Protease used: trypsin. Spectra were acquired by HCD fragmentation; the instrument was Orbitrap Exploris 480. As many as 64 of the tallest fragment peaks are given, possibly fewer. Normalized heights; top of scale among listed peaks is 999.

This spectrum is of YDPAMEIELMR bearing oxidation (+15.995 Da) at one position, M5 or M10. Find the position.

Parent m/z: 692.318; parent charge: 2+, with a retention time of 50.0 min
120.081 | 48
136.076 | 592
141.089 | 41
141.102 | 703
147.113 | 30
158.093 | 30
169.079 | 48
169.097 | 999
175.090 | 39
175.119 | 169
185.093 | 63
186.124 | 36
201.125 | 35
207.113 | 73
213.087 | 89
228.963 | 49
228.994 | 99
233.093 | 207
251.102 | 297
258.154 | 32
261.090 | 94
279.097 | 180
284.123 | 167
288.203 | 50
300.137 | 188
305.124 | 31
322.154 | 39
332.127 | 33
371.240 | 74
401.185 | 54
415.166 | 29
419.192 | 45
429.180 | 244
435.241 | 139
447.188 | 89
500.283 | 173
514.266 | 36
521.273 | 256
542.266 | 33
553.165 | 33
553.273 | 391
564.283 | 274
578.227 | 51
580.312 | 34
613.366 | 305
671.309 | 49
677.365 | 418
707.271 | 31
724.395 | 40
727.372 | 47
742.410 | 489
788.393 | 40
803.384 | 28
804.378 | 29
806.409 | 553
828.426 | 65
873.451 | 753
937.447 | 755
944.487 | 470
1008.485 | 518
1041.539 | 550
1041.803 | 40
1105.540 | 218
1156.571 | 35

The fragment evidence, y4 at 564.283, y5 at 677.365 and y6 at 806.409, agrees with M10 but not with M5. The modification sits at M10, so the peptide is YDPAMEIELM[Oxidation]R.

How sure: firm
Peak assignments:
- 136.076: Imm-Y
- 141.102: internal PA-CO
- 158.093: y1-NH3
- 169.097: internal PA
- 175.119: y1
- 185.093: internal DP-CO
- 213.087: internal DP
- 251.102: a2
- 258.154: y2-CH4SO
- 261.090: b2-H2O
- 279.097: b2
- 284.123: internal DPA
- 300.137: internal PAM
- 322.154: y2
- 332.127: internal AME
- 371.240: y3-CH4SO
- 415.166: internal DPAM
- 419.192: a4
- 429.180: b4-H2O
- 435.241: y3
- 447.188: b4
- 500.283: y4-CH4SO
- 521.273: y9-CH4SO++
- 542.266: internal PAMEI
- 553.273: y9++
- 564.283: y4
- 578.227: b5
- 613.366: y5-CH4SO
- 671.309: internal PAMEIE
- 677.365: y5
- 707.271: b6
- 742.410: y6-CH4SO
- 788.393: y6-H2O
- 806.409: y6
- 873.451: y7-CH4SO
- 937.447: y7
- 944.487: y8-CH4SO
- 1008.485: y8
- 1041.539: y9-CH4SO
- 1105.540: y9
- 1156.571: y10-CH4SO